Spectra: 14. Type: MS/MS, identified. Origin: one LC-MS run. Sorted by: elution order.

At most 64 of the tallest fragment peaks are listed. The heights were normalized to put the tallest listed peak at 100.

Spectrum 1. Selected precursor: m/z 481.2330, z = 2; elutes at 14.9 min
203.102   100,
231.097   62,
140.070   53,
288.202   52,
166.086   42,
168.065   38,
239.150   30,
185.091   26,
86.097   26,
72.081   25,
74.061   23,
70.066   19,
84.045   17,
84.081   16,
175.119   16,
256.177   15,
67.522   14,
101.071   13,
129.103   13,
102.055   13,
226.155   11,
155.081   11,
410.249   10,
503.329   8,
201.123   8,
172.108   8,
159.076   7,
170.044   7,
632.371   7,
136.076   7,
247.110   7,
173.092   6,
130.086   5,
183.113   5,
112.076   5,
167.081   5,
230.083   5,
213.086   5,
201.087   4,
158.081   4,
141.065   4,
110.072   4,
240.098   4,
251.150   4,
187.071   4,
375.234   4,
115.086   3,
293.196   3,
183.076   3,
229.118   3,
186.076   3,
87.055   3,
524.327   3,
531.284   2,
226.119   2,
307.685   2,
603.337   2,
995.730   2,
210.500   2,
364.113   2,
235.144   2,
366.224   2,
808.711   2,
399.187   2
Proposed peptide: TEAEQDIR, fairly confident
Share of listed intensity explained: 40% | Neutral mass: 960.451 Da
Interpreted peaks: y(1) = 175.119, y(2) = 288.202, y(4) = 531.284, b(2) = 231.097, b(2)-H2O = 213.086, a(1) = 74.061, a(2) = 203.102, imm(E-H2O) = 84.045, imm(L/I) = 86.097, imm(Q) = 101.071, imm(E) = 102.055

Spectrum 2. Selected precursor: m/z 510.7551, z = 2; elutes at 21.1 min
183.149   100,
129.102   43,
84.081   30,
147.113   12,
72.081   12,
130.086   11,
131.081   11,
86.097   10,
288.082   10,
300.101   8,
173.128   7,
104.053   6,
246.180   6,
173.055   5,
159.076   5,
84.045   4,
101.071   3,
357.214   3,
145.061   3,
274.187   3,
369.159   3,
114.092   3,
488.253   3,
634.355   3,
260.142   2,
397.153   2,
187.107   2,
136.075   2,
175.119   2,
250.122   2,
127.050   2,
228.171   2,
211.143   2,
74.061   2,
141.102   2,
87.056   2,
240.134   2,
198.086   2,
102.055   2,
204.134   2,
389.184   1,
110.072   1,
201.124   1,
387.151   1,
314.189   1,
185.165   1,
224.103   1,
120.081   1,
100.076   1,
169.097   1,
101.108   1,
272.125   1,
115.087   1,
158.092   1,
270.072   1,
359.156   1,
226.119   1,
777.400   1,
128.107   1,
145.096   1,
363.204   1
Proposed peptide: KVEMEQEK, fairly confident
Share of listed intensity explained: 37% | Neutral mass: 1019.496 Da
Interpreted peaks: y(1) = 147.113, b(2) = 228.171, b(3) = 357.214, b(4) = 488.253, y(1)-H2O = 129.102, y(1)-NH3 = 130.086, b(2)-NH3 = 211.143, a(1) = 101.108, imm(V) = 72.081, imm(E-H2O) = 84.045, imm(K-NH3) = 84.081, imm(Q) = 101.071, imm(E) = 102.055, imm(M) = 104.053

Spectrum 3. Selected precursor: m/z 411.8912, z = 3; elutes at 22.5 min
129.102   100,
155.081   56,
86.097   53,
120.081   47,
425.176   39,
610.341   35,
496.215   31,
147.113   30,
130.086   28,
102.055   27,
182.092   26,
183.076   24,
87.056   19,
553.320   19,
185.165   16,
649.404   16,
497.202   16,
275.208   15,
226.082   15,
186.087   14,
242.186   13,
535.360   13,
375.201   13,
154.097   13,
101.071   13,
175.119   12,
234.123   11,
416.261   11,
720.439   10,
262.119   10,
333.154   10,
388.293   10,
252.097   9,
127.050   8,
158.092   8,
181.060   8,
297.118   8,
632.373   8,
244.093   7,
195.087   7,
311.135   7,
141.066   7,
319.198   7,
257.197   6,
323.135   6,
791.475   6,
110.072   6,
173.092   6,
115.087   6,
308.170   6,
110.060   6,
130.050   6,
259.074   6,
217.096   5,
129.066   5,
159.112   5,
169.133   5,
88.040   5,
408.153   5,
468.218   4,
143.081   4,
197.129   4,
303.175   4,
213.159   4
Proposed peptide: QAENAANFLKK, confident
Share of listed intensity explained: 68% | Neutral mass: 1232.652 Da
Interpreted peaks: y(1) = 147.113, y(2) = 275.208, y(3) = 388.293, y(4) = 535.360, y(5) = 649.404, y(6) = 720.439, y(7) = 791.475, y(1)-H2O = 129.102, y(1)-NH3 = 130.086, y(2)-H2O = 257.197, y(5)-NH3 = 632.373, b(2)-H2O = 182.092, b(2)-NH3 = 183.076, b(3)-H2O = 311.135, b(4)-H2O = 425.176, b(5)-H2O = 496.215, b(5)-NH3 = 497.202, a(1) = 101.071, internal AA-CO = 115.087, internal AA = 143.081, internal NA-CO = 158.092, internal NA = 186.087, internal EN-H2O = 226.082, internal NF-CO = 234.123, internal LK = 242.186, internal EN = 244.093, internal NF = 262.119, internal ANF = 333.154, internal NFL = 375.201, imm(L/I) = 86.097, imm(N) = 87.056, imm(E) = 102.055, imm(F) = 120.081

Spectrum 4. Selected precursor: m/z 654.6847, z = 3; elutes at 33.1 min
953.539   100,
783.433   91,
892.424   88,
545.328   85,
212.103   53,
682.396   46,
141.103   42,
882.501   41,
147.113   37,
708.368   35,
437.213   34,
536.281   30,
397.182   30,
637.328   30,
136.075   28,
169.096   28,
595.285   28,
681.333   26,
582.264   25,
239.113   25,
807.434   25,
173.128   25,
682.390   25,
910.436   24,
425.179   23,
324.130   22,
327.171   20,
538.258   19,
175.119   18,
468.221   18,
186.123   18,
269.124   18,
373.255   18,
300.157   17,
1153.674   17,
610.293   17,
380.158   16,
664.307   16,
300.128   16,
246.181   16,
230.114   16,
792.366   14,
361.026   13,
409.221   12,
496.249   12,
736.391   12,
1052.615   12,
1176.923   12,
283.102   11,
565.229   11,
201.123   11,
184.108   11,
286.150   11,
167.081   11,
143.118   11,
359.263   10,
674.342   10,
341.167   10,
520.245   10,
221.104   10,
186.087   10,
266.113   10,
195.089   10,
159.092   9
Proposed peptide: APNGQNVQTVAVTHGELVK, confident
Share of listed intensity explained: 70% | Neutral mass: 1961.032 Da
Interpreted peaks: y(1) = 147.113, y(2) = 246.181, y(3) = 359.263, y(5) = 545.328, y(6) = 682.390, y(7) = 783.433, y(8) = 882.501, y(9) = 953.539, y(10) = 1052.615, y(11) = 1153.674, b(2) = 169.096, b(5) = 468.221, b(6) = 582.264, b(7) = 681.333, b(9) = 910.436, b(3)-NH3 = 266.113, b(6)-NH3 = 565.229, b(7)-NH3 = 664.307, b(8)-NH3 = 792.366, b(9)-H2O = 892.424, a(2) = 141.103, internal TV-CO = 173.128, internal PN-CO = 184.108, internal GQ = 186.087, internal HG = 195.089, internal TV = 201.123, internal PN = 212.103, internal TH-H2O = 221.104, internal QT = 230.114, internal TH = 239.113, internal PNG = 269.124, internal NGQ = 300.128, internal GEL = 300.157, internal HGE = 324.130, internal PNGQ = 397.182, internal AVTH = 409.221, internal THGE = 425.179, internal HGEL = 437.213, internal PNGQNV = 610.293

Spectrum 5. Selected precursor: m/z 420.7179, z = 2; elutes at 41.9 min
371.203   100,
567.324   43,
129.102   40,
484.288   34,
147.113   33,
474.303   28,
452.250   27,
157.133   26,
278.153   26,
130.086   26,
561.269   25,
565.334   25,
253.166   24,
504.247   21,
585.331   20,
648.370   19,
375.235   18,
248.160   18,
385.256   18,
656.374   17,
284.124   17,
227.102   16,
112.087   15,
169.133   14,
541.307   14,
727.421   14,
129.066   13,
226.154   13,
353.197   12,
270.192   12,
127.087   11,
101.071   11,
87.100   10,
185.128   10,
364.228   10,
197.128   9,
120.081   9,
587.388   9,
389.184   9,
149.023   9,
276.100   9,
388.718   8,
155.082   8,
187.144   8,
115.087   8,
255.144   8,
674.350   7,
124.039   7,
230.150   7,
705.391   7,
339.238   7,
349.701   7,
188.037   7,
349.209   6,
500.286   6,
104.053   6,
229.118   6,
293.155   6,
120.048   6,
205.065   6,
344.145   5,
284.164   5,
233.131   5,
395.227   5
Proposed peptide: AGM[Oxidation]LGFTK, confident
Share of listed intensity explained: 28% | Neutral mass: 839.421 Da
Interpreted peaks: y(1) = 147.113, y(2) = 248.160, y(3) = 395.227, y(4) = 452.250, y(5) = 565.334, b(2) = 129.066, b(3) = 276.100, b(4) = 389.184, y(1)-H2O = 129.102, y(1)-NH3 = 130.086, y(2)-H2O = 230.150, y(6)-CH4SO = 648.370, y(7)-CH4SO = 705.391, a(2) = 101.071, parent-CH4SO++ = 388.718, imm(M) = 104.053, imm(F) = 120.081

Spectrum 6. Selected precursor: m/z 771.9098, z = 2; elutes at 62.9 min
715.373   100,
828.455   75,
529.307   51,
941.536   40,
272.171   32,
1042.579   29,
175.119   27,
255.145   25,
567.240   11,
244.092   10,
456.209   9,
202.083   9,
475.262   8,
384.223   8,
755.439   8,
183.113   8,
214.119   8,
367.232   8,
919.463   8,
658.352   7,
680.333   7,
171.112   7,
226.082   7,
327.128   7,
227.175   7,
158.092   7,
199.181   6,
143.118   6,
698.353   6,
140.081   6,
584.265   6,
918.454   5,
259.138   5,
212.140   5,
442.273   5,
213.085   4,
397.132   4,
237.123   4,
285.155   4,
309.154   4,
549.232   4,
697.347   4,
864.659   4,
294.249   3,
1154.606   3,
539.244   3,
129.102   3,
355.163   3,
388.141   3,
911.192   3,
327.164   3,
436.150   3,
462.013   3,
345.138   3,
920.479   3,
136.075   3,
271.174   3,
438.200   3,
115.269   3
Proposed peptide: IGSNETLLGESGLPR, confident
Share of listed intensity explained: 74% | Neutral mass: 1541.805 Da
Interpreted peaks: y(1) = 175.119, y(2) = 272.171, y(4) = 442.273, y(5) = 529.307, y(6) = 658.352, y(9) = 941.536, y(10) = 1042.579, b(2) = 171.112, b(7) = 715.373, b(8) = 828.455, y(1)-NH3 = 158.092, y(2)-NH3 = 255.145, y(7)-NH3 = 698.353, y(11)-NH3 = 1154.606, b(4)-NH3 = 355.163, b(6)-H2O = 584.265, b(7)-H2O = 697.347, a(2) = 143.118, internal LL-CO = 199.181, internal SN = 202.083, internal NE-H2O = 226.082, internal LL = 227.175, internal NE = 244.092, internal NET-H2O = 327.128, internal NET = 345.138

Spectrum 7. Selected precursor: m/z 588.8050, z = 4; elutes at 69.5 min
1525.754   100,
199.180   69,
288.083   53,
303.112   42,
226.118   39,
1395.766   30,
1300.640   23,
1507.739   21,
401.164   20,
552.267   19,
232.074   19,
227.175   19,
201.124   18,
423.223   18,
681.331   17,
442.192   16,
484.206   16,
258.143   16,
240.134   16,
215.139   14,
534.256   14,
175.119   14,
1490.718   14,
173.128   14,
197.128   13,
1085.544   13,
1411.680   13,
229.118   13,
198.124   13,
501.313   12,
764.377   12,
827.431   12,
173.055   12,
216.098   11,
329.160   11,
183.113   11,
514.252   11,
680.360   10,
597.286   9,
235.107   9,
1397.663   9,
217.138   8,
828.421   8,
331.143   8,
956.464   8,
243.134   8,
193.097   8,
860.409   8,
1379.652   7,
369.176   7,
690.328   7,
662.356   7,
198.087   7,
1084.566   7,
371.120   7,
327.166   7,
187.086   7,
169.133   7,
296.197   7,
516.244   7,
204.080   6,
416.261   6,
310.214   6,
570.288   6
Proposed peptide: ILDGDITVPQTDKEFKEFEK, fairly confident
Share of listed intensity explained: 35% | Neutral mass: 2351.191 Da
Interpreted peaks: y(3) = 423.223, y(4) = 552.267, y(5) = 680.360, y(6) = 827.431, y(7) = 956.464, y(8) = 1084.566, y(10) = 1300.640, b(2) = 227.175, b(5) = 514.252, y(2)-H2O = 258.143, y(4)-H2O = 534.256, y(5)-H2O = 662.356, y(11)-NH3 = 1411.680, a(2) = 199.180, internal DGD = 288.083, internal PQT = 327.166, internal LDGD = 401.164, internal PQTD = 442.192, internal PQTDK = 570.288

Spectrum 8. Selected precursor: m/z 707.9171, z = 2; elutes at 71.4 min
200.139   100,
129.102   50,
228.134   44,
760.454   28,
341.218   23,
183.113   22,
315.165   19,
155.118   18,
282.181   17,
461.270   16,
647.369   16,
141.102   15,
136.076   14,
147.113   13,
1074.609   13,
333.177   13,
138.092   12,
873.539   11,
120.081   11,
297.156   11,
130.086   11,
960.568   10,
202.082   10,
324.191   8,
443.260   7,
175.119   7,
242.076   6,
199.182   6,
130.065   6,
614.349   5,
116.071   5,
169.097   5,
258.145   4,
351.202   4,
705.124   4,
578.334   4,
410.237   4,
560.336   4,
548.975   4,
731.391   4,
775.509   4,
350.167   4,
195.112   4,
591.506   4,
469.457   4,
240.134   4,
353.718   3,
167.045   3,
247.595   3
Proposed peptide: NLLNSILSVKGEK, confident
Share of listed intensity explained: 65% | Neutral mass: 1413.820 Da
Interpreted peaks: y(1) = 147.113, y(3) = 333.177, y(4) = 461.270, y(5) = 560.336, y(6) = 647.369, y(6)++ = 324.191, y(7) = 760.454, y(8) = 873.539, y(9) = 960.568, y(10) = 1074.609, b(2) = 228.134, b(3) = 341.218, y(1)-H2O = 129.102, y(1)-NH3 = 130.086, y(2)-H2O = 258.145, y(3)-H2O = 315.165, y(4)-H2O = 443.260, a(2) = 200.139, internal NS = 202.082

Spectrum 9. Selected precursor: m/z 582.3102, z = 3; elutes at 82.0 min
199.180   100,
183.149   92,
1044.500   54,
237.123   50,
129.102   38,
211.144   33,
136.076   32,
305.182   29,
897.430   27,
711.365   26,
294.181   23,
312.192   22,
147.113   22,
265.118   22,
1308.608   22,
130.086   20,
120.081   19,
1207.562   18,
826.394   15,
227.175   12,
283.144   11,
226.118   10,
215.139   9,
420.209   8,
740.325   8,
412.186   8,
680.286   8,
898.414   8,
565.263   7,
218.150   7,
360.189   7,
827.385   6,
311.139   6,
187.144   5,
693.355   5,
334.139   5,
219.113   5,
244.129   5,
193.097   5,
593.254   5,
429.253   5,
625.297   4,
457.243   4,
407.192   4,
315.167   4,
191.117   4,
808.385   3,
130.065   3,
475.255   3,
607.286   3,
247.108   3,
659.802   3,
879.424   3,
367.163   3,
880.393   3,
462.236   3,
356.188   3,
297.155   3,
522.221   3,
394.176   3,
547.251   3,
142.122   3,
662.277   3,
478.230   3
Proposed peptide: LIPLTYFADKYDSAK, confident
Share of listed intensity explained: 89% | Neutral mass: 1743.909 Da
Interpreted peaks: y(1) = 147.113, y(2) = 218.150, y(3) = 305.182, y(4) = 420.209, y(6) = 711.365, y(6)++ = 356.188, y(7) = 826.394, y(8) = 897.430, y(9) = 1044.500, y(10) = 1207.562, y(11) = 1308.608, b(2) = 227.175, y(1)-H2O = 129.102, y(1)-NH3 = 130.086, y(5)-H2O = 565.263, y(6)-H2O = 693.355, y(7)-H2O = 808.385, y(8)-H2O = 879.424, a(2) = 199.180, internal IP-CO = 183.149, internal LT-CO = 187.144, internal FA-CO = 191.117, internal IP = 211.144, internal LT = 215.139, internal FA = 219.113, internal TY-CO = 237.123, internal DK = 244.129, internal TY-H2O = 247.108, internal TY = 265.118, internal YF-CO = 283.144, internal PLT-H2O = 294.181, internal YF = 311.139, internal PLT = 312.192, internal ADK = 315.167, internal FAD = 334.139, internal TYF-H2O = 394.176, internal DKY = 407.192, internal TYF = 412.186, internal FADK = 462.236, internal PLTY = 475.255, internal ADKY = 478.230, internal DKYD = 522.221, imm(F) = 120.081, imm(Y) = 136.076

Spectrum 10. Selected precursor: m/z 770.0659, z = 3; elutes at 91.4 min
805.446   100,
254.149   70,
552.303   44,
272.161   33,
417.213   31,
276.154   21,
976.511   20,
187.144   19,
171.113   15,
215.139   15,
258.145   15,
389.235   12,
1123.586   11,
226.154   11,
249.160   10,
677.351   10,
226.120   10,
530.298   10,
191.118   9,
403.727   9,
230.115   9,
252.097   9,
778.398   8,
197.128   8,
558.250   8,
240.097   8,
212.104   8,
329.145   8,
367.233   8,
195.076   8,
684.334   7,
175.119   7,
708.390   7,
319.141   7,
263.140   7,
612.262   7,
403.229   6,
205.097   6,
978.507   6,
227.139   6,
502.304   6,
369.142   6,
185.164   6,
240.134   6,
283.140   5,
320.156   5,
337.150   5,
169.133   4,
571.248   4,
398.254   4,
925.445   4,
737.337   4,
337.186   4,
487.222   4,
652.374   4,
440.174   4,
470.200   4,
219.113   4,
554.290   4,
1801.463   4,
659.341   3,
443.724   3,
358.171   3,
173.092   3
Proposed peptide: GITITQQEAATAFGNPGVYIEK, fairly confident
Share of listed intensity explained: 71% | Neutral mass: 2307.176 Da
Interpreted peaks: y(2) = 276.154, y(3) = 389.235, y(4) = 552.303, y(6) = 708.390, y(7) = 805.446, y(7)++ = 403.229, y(9) = 976.511, y(10) = 1123.586, b(2) = 171.113, b(3) = 272.161, y(2)-H2O = 258.145, b(3)-H2O = 254.149, b(4)-H2O = 367.233, internal AT = 173.092, internal IT-CO = 187.144, internal AF-CO = 191.118, internal IT-H2O = 197.128, internal FG = 205.097, internal NP = 212.104, internal IT = 215.139, internal AF = 219.113, internal TQ = 230.115, internal VY = 263.140, internal FGN = 319.141, internal QEA = 329.145, internal TQQ = 358.171, internal PGVY = 417.213, internal PGVYI = 530.298, internal PGVYIE = 659.341

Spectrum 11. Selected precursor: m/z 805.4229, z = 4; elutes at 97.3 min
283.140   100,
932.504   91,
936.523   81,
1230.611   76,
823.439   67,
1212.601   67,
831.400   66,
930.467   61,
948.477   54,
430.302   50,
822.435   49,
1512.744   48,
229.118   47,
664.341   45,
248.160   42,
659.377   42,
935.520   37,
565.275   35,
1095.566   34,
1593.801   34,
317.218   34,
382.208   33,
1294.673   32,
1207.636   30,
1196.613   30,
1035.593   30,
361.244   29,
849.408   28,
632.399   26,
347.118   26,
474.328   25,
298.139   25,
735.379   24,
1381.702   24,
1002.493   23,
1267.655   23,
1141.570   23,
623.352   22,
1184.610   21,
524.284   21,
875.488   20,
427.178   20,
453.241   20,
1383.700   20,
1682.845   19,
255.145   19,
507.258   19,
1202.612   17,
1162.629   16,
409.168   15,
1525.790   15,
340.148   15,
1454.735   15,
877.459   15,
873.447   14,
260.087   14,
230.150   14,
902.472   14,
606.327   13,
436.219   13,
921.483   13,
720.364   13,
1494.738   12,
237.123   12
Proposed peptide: EVESFTRVPGGAPANVAAVVATYGNESALITK, confident
Share of listed intensity explained: 56% | Neutral mass: 3217.662 Da
Interpreted peaks: y(2) = 248.160, y(3) = 361.244, y(4) = 474.328, y(6) = 632.399, y(8) = 875.488, y(9) = 932.504, y(10) = 1095.566, y(11) = 1196.613, y(12) = 1267.655, b(2) = 229.118, b(7) = 849.408, b(8) = 948.477, b(12) = 1230.611, b(13)++ = 664.341, b(15) = 1512.744, b(17) = 1682.845, y(2)-H2O = 230.150, y(18)-NH3++ = 902.472, b(3)-H2O = 340.148, b(4)-H2O = 427.178, b(7)-H2O = 831.400, b(8)-H2O = 930.467, b(11)-H2O = 1141.570, b(12)-H2O = 1212.601, b(15)-H2O = 1494.738, b(16)-H2O = 1593.801, a(12) = 1202.612, internal PAN = 283.140, internal PANV = 382.208, internal PANVAA = 524.284

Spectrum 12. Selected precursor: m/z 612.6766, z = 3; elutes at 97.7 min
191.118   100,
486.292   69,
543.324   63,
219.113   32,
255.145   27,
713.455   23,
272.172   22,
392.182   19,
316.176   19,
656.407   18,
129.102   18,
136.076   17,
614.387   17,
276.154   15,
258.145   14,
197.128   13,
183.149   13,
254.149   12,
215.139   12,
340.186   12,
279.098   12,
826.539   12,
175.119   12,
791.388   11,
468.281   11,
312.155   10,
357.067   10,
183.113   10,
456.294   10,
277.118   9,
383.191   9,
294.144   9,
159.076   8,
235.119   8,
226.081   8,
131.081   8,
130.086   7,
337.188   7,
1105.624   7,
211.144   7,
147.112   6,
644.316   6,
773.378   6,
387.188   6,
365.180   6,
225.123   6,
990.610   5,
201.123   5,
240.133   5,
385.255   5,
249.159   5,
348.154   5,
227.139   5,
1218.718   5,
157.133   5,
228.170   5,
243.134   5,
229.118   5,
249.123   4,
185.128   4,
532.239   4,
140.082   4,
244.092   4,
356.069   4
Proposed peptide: AFELSALDYIVKPIEK, confident
Share of listed intensity explained: 45% | Neutral mass: 1835.008 Da
Interpreted peaks: y(1) = 147.112, y(2) = 276.154, y(4) = 486.292, y(5) = 614.387, y(6) = 713.455, y(7) = 826.539, b(2) = 219.113, b(3) = 348.154, y(1)-H2O = 129.102, y(1)-NH3 = 130.086, y(2)-H2O = 258.145, y(4)-H2O = 468.281, a(2) = 191.118, internal PIE = 340.186, internal SALD = 387.188, internal LDY = 392.182, imm(Y) = 136.076

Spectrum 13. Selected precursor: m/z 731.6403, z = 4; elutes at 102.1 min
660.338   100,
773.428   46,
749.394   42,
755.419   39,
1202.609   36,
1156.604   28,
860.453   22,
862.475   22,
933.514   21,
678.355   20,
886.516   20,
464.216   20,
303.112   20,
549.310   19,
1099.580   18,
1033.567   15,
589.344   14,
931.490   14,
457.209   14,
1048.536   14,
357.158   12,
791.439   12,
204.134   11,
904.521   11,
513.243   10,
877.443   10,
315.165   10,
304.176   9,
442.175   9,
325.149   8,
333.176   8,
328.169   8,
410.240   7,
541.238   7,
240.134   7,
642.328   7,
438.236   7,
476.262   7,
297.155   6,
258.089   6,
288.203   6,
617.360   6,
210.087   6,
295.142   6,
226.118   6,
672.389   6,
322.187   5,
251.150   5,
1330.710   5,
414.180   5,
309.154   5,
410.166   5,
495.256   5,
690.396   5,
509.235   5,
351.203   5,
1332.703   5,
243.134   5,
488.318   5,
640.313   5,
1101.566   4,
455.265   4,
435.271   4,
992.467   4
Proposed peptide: GNMVGVVTNGTAVLGLGNIGPAASLPVMEGK, fairly confident
Share of listed intensity explained: 46% | Neutral mass: 2922.532 Da
Interpreted peaks: y(2) = 204.134, y(3) = 333.176, y(4) = 464.216, y(6) = 660.338, y(7) = 773.428, y(8) = 860.453, y(9) = 931.490, y(11) = 1099.580, y(12) = 1156.604, y(18)++ = 862.475, b(3) = 303.112, y(3)-H2O = 315.165, y(6)-H2O = 642.328, b(5)-NH3 = 442.175, b(6)-NH3 = 541.238, b(7)-NH3 = 640.313, internal GPA = 226.118, internal PAA = 240.134, internal GPAA = 297.155, internal PVM = 328.169, internal PVME = 457.209
Apparently also in the isolation window: HIAPGITTIELDAIAENFIR [z=3] - b(2) = 251.150, y(2) = 288.203, b(3) = 322.187, y(3) = 435.271, b(5) = 476.262, y(4) = 549.310, b(6) = 589.344, y(5) = 678.355, b(7) = 690.396, y(6) = 749.394, b(8) = 791.439, b(9) = 904.521, y(8) = 933.514, b(10) = 1033.567, y(9) = 1048.536

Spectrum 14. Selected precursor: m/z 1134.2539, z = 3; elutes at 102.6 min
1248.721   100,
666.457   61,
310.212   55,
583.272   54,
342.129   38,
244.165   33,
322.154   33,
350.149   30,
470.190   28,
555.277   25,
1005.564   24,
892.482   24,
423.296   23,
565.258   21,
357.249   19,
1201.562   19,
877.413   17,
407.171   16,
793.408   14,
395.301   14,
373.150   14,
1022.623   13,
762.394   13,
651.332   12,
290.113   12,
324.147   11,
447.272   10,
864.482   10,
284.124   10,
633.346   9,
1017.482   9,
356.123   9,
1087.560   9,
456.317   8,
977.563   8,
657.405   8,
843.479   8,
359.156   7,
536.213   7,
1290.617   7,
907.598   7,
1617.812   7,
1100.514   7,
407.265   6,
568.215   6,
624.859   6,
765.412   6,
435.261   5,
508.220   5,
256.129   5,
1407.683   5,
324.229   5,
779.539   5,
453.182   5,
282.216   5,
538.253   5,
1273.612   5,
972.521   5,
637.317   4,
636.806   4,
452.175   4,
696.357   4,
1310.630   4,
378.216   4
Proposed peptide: YWGEPIPVIHWEDGTTTAVPEDQLPLVLPK, fairly confident
Share of listed intensity explained: 65% | Neutral mass: 3399.740 Da
Interpreted peaks: y(2) = 244.165, y(3) = 357.249, y(4) = 456.317, y(6) = 666.457, y(7) = 779.539, y(8) = 907.598, y(9) = 1022.623, y(11) = 1248.721, y(11)++ = 624.859, b(2) = 350.149, b(3) = 407.171, b(4) = 536.213, b(25)-H2O++ = 1407.683, a(2) = 322.154, a(4) = 508.220, internal GEP = 284.124, internal IPV = 310.212, internal LPL = 324.229, internal PED = 342.129, internal WGE = 373.150, internal PIPV = 407.265, internal IPVI = 423.296, internal PVIH = 447.272, internal PEDQ = 470.190, internal HWED = 568.215, internal PEDQL = 583.272, internal PVIHW = 633.346, internal PIPVIH = 657.405, internal PVIHWE = 762.394

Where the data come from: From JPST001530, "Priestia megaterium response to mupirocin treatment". In terms of species, the sample is from Priestia megaterium NBRC 15308 = ATCC 14581. Sample conditions: strain: NBRC 15308 (ATCC 14581). The proteins underwent trypsin digestion. Recorded on Q Exactive.